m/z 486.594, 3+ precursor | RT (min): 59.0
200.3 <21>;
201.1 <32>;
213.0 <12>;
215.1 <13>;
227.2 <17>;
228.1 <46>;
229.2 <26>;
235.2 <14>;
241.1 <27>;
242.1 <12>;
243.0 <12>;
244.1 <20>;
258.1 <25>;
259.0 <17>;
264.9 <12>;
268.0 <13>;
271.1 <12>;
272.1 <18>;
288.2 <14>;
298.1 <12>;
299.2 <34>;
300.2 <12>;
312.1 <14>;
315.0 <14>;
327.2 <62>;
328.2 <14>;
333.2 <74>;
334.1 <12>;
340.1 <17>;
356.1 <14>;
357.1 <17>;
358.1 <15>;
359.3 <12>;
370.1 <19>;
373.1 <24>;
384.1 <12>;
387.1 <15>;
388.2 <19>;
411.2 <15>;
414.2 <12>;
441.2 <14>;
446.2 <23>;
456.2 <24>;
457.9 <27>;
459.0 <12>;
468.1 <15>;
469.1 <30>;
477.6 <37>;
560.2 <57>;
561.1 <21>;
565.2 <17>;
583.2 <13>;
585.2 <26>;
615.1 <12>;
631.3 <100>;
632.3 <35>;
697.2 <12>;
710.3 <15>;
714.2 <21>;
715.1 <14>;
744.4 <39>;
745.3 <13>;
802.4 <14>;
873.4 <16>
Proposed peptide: NLVEEELANIWK
Certainty: secure
Matched intensity: 43%; Bond coverage: 9 of 11; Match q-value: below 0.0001; Species: Bacillus subtilis; Residues the ladder does not order: N1-L2, W11-K12
Ion assignments: {"333.2": "y2", "446.2": "y3", "560.2": "y4", "631.3": "y5", "744.4": "y6", "373.1": "y6++", "873.4": "y7", "228.1": "b2", "327.2": "b3", "456.2": "b4", "585.2": "b5", "414.2": "b7++", "299.2": "a3", "561.1": "y4 isotope", "632.3": "y5 isotope", "745.3": "y6 isotope"}

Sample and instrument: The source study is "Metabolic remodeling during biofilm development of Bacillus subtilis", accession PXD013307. Organism of origin: Bacillus subtilis subsp. subtilis NCIB 3610 = ATCC 6051 = DSM 10. Proteins were cut into peptides with trypsin. Fragment ions were generated by HCD. The fragment scans are low resolution (about ±0.5 m/z).